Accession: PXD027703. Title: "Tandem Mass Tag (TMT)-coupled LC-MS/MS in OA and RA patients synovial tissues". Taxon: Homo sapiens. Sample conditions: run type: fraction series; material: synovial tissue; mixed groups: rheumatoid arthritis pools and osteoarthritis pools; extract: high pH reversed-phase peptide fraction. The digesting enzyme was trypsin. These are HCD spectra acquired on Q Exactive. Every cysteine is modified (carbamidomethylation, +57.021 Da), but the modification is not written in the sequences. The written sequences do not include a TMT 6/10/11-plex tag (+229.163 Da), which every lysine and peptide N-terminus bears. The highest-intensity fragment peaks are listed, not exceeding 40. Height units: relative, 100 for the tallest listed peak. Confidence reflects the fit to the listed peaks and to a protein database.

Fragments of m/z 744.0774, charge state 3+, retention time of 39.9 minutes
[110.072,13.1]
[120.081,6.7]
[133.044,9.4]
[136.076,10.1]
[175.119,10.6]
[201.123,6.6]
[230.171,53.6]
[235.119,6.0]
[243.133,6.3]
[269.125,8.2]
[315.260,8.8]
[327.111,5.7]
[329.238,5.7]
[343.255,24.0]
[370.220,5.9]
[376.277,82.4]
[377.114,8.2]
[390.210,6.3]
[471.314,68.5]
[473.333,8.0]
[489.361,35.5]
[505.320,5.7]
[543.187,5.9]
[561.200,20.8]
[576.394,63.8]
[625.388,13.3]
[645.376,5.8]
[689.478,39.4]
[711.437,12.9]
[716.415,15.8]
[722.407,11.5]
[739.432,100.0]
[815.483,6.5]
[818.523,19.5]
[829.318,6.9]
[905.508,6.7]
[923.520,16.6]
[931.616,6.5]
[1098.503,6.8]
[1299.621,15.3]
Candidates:
  IQPGNPSCTDLELSLK (high)
PTMs: only the fixed ones; Molecular formula: C91[13C]8H166N22[15N]2O31S; Theoretical neutral mass: 2229.2081 Da; Share of listed intensity explained: 82%; Bond coverage: 11 of 15; Residues the ladder does not order: P3-G4, P6-S7, C8-D10
Peak labels:
[110.072,13.1] [unassigned]
[120.081,6.7] [unassigned]
[133.044,9.4] [immonium C(cam)]
[136.076,10.1] [unassigned]
[175.119,10.6] [unassigned]
[201.123,6.6] [internal LS]
[230.171,53.6] [tag ion]
[235.119,6.0] [unassigned]
[243.133,6.3] [internal LE]
[269.125,8.2] [internal PGN]
[315.260,8.8] [a(1)]
[327.111,5.7] [unassigned]
[329.238,5.7] [unassigned]
[343.255,24.0] [b(1)]
[370.220,5.9] [unassigned]
[376.277,82.4] [y(1)]
[377.114,8.2] [internal CTD]
[390.210,6.3] [unassigned]
[471.314,68.5] [b(2)]
[473.333,8.0] [unassigned]
[489.361,35.5] [y(2)]
[505.320,5.7] [unassigned]
[543.187,5.9] [unassigned]
[561.200,20.8] [internal PSCTD]
[576.394,63.8] [y(3)]
[625.388,13.3] [b(4)]
[645.376,5.8] [unassigned]
[689.478,39.4] [y(4)]
[711.437,12.9] [a(5)]
[716.415,15.8] [unassigned]
[722.407,11.5] [b(5)-NH3]
[739.432,100.0] [b(5)]
[815.483,6.5] [unassigned]
[818.523,19.5] [y(5)]
[829.318,6.9] [unassigned]
[905.508,6.7] [b(7)-H2O]
[923.520,16.6] [b(7)]
[931.616,6.5] [unassigned]
[1098.503,6.8] [unassigned]
[1299.621,15.3] [b(10)]